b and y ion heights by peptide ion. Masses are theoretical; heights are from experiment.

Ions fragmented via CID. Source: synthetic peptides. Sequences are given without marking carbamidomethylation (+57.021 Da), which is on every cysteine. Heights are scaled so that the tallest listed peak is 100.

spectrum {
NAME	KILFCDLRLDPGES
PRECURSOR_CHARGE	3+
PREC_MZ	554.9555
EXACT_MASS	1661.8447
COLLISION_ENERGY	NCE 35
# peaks
178.1388 1 = b3++
235.0925 1 = y2
242.1863 1 = b2
292.1139 1 = y3
331.6884 1 = b5++
355.2704 1 = b3
389.1667 9 = y4
389.2018 9 = b6++
445.7439 1 = b7++
502.3388 6 = b4
504.1936 1 = y5
523.7944 3 = b8++
580.3364 2 = b9++
581.2639 1 = y10++
617.2777 1 = y6
637.8499 51 = b10++
654.7981 1 = y11++
662.3694 1 = b5
686.3763 4 = b11++
711.3401 1 = y12++
714.8870 14 = b12++
767.8821 1 = y13++
773.3788 1 = y7
777.3964 8 = b6
779.4083 100 = b13++
886.4629 1 = y8
890.4804 2 = b7
1001.4898 1 = y9
1046.5815 1 = b8
1159.6656 1 = b9
1161.5205 1 = y10
1274.6925 1 = b10
1308.5889 1 = y11
1371.7454 1 = b11
}

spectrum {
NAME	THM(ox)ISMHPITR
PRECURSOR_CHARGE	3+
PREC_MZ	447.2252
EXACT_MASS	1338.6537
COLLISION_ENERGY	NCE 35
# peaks
175.1190 1 = y1
195.1290 11 = y3++
239.1139 29 = b2
243.6554 33 = y4++
276.1666 6 = y2
312.1848 9 = y5++
377.7051 4 = y6++
386.1493 5 = b3
389.2507 8 = y3
421.2211 14 = y7++
427.6860 48 = b7++
477.7631 19 = y8++
486.3035 100 = y4
499.2333 2 = b4
532.7545 1 = b9++
551.2808 66 = y9++
583.2783 1 = b10++
586.2654 2 = b5
619.8102 3 = y10++
623.3624 6 = y5
717.3058 11 = b6
754.4028 2 = y6
841.4349 5 = y7
854.3647 5 = b7
954.5189 1 = y8
}

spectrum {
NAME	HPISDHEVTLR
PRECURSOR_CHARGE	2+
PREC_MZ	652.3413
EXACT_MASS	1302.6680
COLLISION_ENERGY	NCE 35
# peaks
235.1190 15 = b2
288.2030 1 = y2
309.1845 1 = y5++
344.1641 1 = b6++
348.2030 1 = b3
377.7140 1 = y6++
389.2507 1 = y3
435.2274 1 = y7++
435.2350 1 = b4
458.2196 1 = b8++
478.7434 4 = y8++
488.3191 6 = y4
535.2855 4 = y9++
550.2620 6 = b5
565.2855 1 = b10++
583.8118 100 = y10++
617.3617 2 = y5
687.3209 1 = b6
754.4206 16 = y6
816.3635 3 = b7
869.4476 2 = y7
915.4319 1 = b8
956.4796 15 = y8
1016.4796 1 = b9
1069.5636 34 = y9
1129.5636 3 = b10
1166.6165 6 = y10
}

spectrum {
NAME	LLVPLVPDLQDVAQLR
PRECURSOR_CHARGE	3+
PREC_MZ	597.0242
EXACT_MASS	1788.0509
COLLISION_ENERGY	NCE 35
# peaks
175.1190 2 = y1
227.1754 4 = b2
244.1530 1 = y4++
288.2030 2 = y2
326.2438 6 = b3
351.2007 2 = y6++
415.2299 3 = y7++
416.2616 4 = y3
423.2966 2 = b4
471.7720 1 = y8++
487.2987 13 = y4
529.2855 4 = y9++
536.3807 6 = b5
577.8118 100 = y10++
586.3671 4 = y5
635.4490 37 = b6
683.8881 1 = y12++
701.3940 7 = y6
732.4145 38 = y13++
732.5018 38 = b7
781.9487 6 = y14++
829.4526 2 = y7
838.4907 1 = y15++
847.5287 1 = b8
942.5367 1 = y8
960.6129 2 = b9
1057.5636 1 = y9
1088.6714 1 = b10
1154.6165 1 = y10
1203.6984 1 = b11
1253.6848 1 = y11
1302.7667 1 = b12
1373.8038 1 = b13
}

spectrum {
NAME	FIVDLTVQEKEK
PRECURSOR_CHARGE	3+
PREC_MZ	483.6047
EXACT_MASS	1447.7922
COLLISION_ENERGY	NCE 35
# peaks
147.1128 1 = y1
202.6288 1 = y3++
261.1598 7 = b2
267.1501 1 = y4++
276.1554 1 = y2
331.1794 1 = y5++
360.2282 1 = b3
380.7136 1 = y6++
404.2504 1 = y3
431.2375 1 = y7++
475.2551 1 = b4
487.7795 1 = y8++
533.2930 1 = y4
545.2930 6 = y9++
587.3293 1 = b10++
588.3392 1 = b5
594.8271 100 = y10++
651.3692 6 = y11++
651.8506 6 = b11++
661.3515 1 = y5
689.3868 1 = b6
760.4199 1 = y6
788.4553 1 = b7
861.4677 1 = y7
916.5139 1 = b8
974.5517 1 = y8
1045.5564 1 = b9
1173.6514 1 = b10
}

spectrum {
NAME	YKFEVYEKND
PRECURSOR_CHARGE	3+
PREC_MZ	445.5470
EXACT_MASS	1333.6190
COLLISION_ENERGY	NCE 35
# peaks
134.0448 1 = y1
248.0877 1 = y2
253.1163 2 = y4++
284.6419 2 = b4++
292.1656 5 = b2
334.6479 100 = y5++
376.1827 15 = y3
384.1821 6 = y6++
415.7078 27 = b6++
480.2291 6 = b7++
505.2253 53 = y4
522.2377 8 = y8++
544.2766 2 = b8++
568.2766 17 = b4
586.2852 5 = y9++
601.2980 11 = b9++
667.3450 39 = b5
668.2886 73 = y5
767.3570 2 = y6
830.4083 2 = b6
959.4509 1 = b7
1087.5459 1 = b8
}